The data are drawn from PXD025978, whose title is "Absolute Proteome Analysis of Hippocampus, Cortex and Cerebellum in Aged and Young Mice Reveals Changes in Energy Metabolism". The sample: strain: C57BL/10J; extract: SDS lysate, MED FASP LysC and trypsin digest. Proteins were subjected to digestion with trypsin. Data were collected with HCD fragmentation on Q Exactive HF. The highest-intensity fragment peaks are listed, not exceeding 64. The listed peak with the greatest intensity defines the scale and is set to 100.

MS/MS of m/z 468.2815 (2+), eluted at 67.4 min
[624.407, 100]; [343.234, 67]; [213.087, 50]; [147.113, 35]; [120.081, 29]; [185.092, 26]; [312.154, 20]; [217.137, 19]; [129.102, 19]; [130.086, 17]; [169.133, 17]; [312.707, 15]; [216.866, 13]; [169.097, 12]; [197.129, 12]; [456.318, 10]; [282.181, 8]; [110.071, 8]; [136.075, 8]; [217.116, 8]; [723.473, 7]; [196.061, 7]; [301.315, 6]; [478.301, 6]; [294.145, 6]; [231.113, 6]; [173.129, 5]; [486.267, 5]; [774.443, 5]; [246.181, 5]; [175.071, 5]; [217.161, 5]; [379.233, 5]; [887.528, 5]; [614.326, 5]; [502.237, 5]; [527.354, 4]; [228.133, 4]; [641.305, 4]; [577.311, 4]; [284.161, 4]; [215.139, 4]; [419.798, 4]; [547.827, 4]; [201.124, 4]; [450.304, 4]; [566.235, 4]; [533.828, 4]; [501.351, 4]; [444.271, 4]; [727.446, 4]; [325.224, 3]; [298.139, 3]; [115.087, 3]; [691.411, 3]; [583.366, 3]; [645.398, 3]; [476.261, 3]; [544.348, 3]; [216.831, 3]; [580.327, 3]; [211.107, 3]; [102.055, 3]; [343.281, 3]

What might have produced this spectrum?
DPVPALPVK (99%)

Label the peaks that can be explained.
147.113: y1 | 246.181: y2 | 343.234: y3 | 456.318: y4 | 527.354: y5 | 624.407: y6 | 312.707: y6²⁺ | 723.473: y7 | 213.087: b2 | 312.154: b3 | 129.102: y1-H2O | 130.086: y1-NH3 | 325.224: y3-H2O | 294.145: b3-H2O | 185.092: a2 | 284.161: a3 | 169.097: internal PA | 169.133: internal PV-CO | 197.129: internal PV | 282.181: internal PAL | 379.233: internal PALP | 478.301: internal PVPAL

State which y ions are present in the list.
y1, y2, y3, y4, y5, y6 and y7.

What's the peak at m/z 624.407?
m/z 624.407 is identified as y6, representing the last 6 residues (PALPVK), charge 1+.

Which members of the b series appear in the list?
b2 and b3.

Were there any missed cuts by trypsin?
None present.